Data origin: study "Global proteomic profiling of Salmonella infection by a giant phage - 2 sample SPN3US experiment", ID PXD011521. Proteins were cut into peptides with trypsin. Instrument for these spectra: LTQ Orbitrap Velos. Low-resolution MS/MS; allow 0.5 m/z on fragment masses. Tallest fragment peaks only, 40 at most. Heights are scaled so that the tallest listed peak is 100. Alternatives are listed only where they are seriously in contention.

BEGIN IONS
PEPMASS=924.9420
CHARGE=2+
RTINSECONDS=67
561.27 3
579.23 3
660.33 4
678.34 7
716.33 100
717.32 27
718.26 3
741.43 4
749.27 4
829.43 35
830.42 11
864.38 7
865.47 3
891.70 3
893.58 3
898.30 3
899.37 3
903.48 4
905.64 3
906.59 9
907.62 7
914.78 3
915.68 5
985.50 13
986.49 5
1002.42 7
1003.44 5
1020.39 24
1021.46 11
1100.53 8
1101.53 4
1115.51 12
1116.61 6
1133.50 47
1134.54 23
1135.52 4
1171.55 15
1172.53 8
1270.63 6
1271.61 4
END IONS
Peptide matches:
* SC[Carbamidomethyl]AFLVADGVLPSNENR - very likely, 90%
Modified residues: carbamidomethylation on C2 | Molecular formula: C78H125N23O27S | Explained intensity: 89% | Precursor neutral mass: 1847.869 Da
Explained peaks:
m/z 716.33: y6
m/z 1133.50: b11
m/z 829.43: y7
m/z 717.32: y6 13C
m/z 1020.39: b10
m/z 1134.54: b11 13C
m/z 1171.55: y11
m/z 985.50: y9
m/z 1115.51: b11-H2O
m/z 1021.46: b10 13C
m/z 830.42: y7 13C
m/z 1100.53: y10
m/z 1172.53: y11 13C
m/z 1002.42: b10-H2O
m/z 864.38: b8
m/z 678.34: b6
m/z 1270.63: y12
m/z 1116.61: b11-H2O 13C
m/z 986.49: y9 13C
m/z 1003.44: b10-H2O 13C
m/z 1101.53: y10 13C
m/z 749.27: b7
m/z 660.33: b6-H2O
m/z 1271.61: y12 13C
m/z 903.48: b9-H2O
m/z 865.47: b8 13C
m/z 579.23: b5
m/z 561.27: b5-H2O